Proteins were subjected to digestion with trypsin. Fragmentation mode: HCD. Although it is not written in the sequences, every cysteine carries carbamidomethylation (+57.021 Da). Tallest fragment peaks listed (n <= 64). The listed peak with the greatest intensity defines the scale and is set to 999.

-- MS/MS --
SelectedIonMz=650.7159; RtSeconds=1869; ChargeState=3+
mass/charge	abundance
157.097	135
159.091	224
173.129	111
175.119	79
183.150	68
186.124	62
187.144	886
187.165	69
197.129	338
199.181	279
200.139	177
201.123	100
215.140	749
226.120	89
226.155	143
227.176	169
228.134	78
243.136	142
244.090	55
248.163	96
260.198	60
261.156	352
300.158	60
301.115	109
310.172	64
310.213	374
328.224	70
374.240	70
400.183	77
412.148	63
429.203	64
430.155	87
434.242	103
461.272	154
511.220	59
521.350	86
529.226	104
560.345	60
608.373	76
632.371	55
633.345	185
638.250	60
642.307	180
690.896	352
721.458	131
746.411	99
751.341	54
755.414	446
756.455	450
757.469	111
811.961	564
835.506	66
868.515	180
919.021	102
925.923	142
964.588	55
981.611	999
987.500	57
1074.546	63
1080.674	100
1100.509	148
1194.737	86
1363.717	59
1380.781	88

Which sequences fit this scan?
1. ITILEGENVPKPVVSINK - 99%

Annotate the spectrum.
SI-CO internal = 173.129; a2 = 187.144; b2-H2O = 197.129; IL-CO internal = 199.181; IN-CO internal = 200.139; SI internal = 201.123; b2 = 215.140; PK internal = 226.155; IL internal = 227.176; IN internal = 228.134; LE internal = 243.136; y2 = 261.156; LEG internal = 300.158; GEN internal = 301.115; b3-H2O = 310.213; b3 = 328.224; y3 = 374.240; GENV internal = 400.183; EGEN internal = 430.155; y4 = 461.272; y5 = 560.345; PKPVVS internal = 608.373; y13++ = 690.896; y14-H2O++ = 746.411; y14++ = 755.414; y7 = 756.455; y15++ = 811.961; y16++ = 868.515; y17++ = 919.021; y9-NH3 = 964.588; y9 = 981.611; y10 = 1080.674; y11 = 1194.737; y13 = 1380.781

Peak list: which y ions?
y2, y3, y4, y5, y7, y9, y10, y11, y13, y14, y15, y16 and y17.

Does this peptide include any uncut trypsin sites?
Missed cleavages: none.

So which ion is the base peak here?
The m/z 981.611 peak is y9, meaning the last 9 residues (PKPVVSINK), charge 1+.